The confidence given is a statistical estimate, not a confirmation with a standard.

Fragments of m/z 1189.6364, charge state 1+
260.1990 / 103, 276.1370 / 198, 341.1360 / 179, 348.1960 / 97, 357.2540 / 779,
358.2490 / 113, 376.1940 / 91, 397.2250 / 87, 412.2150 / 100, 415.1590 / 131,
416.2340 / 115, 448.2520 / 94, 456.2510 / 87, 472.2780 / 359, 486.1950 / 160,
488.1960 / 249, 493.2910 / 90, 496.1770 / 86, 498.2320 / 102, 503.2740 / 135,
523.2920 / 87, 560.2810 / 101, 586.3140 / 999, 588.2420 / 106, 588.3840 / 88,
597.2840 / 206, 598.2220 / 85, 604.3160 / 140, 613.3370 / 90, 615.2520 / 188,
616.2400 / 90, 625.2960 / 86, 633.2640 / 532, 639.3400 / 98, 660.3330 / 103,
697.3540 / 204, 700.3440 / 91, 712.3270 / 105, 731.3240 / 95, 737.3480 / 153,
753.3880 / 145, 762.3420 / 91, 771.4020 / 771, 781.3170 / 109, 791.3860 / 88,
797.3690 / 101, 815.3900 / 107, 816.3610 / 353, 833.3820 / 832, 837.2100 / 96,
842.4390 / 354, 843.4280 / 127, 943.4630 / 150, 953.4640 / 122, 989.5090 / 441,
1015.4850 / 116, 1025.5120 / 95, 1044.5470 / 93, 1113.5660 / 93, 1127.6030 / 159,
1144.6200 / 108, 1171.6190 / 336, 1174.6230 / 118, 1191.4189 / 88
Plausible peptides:
1) SIFAGQNDPLK: 99%
Modified residues: none | Monoisotopic mass: 1188.6139 Da | Mass error: +12.8 ppm | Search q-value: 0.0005 | Protein: Microtubule-associated protein 4 (MAP4, P27816) | Measured neutral mass: 1188.629 Da
Ions assigned:
260.1990 / 103 "y2", 276.1370 / 198 "internal-FAG", 341.1360 / 179 "?", 348.1960 / 97 "b3", 357.2540 / 779 "y3",
358.2490 / 113 "?", 376.1940 / 91 "?", 397.2250 / 87 "?", 412.2150 / 100 "?", 415.1590 / 131 "internal-GQND",
416.2340 / 115 "?", 448.2520 / 94 "?", 456.2510 / 87 "?", 472.2780 / 359 "y4", 486.1950 / 160 "?",
488.1960 / 249 "?", 493.2910 / 90 "?", 496.1770 / 86 "?", 498.2320 / 102 "?", 503.2740 / 135 "?",
523.2920 / 87 "?", 560.2810 / 101 "?", 586.3140 / 999 "y5", 588.2420 / 106 "?", 588.3840 / 88 "?",
597.2840 / 206 "?", 598.2220 / 85 "?", 604.3160 / 140 "b6", 613.3370 / 90 "?", 615.2520 / 188 "?",
616.2400 / 90 "?", 625.2960 / 86 "?", 633.2640 / 532 "?", 639.3400 / 98 "?", 660.3330 / 103 "?",
697.3540 / 204 "y6-NH3", 700.3440 / 91 "b7-H2O", 712.3270 / 105 "?", 731.3240 / 95 "?", 737.3480 / 153 "?",
753.3880 / 145 "y7-H2O", 762.3420 / 91 "?", 771.4020 / 771 "y7", 781.3170 / 109 "?", 791.3860 / 88 "?",
797.3690 / 101 "?", 815.3900 / 107 "?", 816.3610 / 353 "b8-NH3", 833.3820 / 832 "b8", 837.2100 / 96 "?",
842.4390 / 354 "y8", 843.4280 / 127 "y8+i", 943.4630 / 150 "?", 953.4640 / 122 "?", 989.5090 / 441 "y9",
1015.4850 / 116 "?", 1025.5120 / 95 "b10-H2O", 1044.5470 / 93 "?", 1113.5660 / 93 "?", 1127.6030 / 159 "?",
1144.6200 / 108 "?", 1171.6190 / 336 "p-H2O", 1174.6230 / 118 "?", 1191.4189 / 88 "?"

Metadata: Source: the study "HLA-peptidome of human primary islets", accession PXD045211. This sample is of Homo sapiens origin. Sample conditions: material: pancreatic islets; clinical group: non-diabetic donor; treatment: none (untreated); extract: HLA class I-bound peptides (W6/32 immunoprecipitation). The workflow contained no protease digestion step. These spectra were measured on timsTOF SCP.